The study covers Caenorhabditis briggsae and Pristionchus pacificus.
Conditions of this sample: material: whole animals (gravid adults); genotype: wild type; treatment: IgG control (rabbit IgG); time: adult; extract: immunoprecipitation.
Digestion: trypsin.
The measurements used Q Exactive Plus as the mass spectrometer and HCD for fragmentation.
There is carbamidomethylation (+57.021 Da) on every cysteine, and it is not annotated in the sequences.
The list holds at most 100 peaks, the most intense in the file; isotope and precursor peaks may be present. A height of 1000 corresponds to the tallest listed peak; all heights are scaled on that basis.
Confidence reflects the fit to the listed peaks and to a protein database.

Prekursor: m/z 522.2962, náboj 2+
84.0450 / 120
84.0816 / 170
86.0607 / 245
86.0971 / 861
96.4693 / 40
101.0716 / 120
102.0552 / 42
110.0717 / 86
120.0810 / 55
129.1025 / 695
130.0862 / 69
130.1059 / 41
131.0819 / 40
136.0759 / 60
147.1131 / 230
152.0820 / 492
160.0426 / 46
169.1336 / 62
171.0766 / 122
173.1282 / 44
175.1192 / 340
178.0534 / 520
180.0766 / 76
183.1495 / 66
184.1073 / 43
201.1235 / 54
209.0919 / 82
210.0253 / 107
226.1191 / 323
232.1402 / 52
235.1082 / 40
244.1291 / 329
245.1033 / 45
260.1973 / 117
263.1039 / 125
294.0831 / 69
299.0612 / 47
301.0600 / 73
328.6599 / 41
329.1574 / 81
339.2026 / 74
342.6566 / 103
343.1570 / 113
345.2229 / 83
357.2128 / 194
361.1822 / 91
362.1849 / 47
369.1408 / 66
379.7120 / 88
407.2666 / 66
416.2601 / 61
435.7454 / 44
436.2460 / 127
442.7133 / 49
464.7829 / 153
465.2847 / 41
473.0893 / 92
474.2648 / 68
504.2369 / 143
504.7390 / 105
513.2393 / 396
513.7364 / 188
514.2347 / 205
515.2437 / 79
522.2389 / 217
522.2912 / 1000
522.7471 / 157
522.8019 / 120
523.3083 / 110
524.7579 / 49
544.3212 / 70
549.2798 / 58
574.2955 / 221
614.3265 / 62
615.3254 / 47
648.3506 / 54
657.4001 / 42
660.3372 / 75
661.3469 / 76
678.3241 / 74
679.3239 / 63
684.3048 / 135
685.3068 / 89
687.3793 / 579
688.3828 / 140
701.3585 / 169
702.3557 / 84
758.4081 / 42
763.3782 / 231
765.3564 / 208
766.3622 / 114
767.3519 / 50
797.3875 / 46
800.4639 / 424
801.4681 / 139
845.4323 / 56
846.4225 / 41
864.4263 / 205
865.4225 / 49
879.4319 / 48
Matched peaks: Imm-K-NH3 at 84.0816 | Imm-L/I at 86.0971 | y(1)+ at 175.1192 | b(2)-H2O+ at 226.1191 | b(2)+ at 244.1291 | b(3)-H2O+ at 339.2026 | y(3)+ at 345.2229 | b(3)+ at 357.2128 | y(8)++ at 464.7829 | y(8)++ isotope at 465.2847 | y(5)+ at 574.2955 | y(6)+ at 687.3793 | y(6)+ isotope at 688.3828 | y(7)+ at 800.4639 | y(7)+ isotope at 801.4681
Top candidate: DKILNDAVR
How sure: 0.99
PTMs: none
Chemical formula: C44H78N14O15
Calculated monoisotopic mass: 1042.5771 Da
Mass error: +0.7 ppm
Intensity explained: 28%
Bonds covered: 6 of 8
Protein's organism: Pristionchus pacificus
Order taken from the database: N5-D6, A7-V8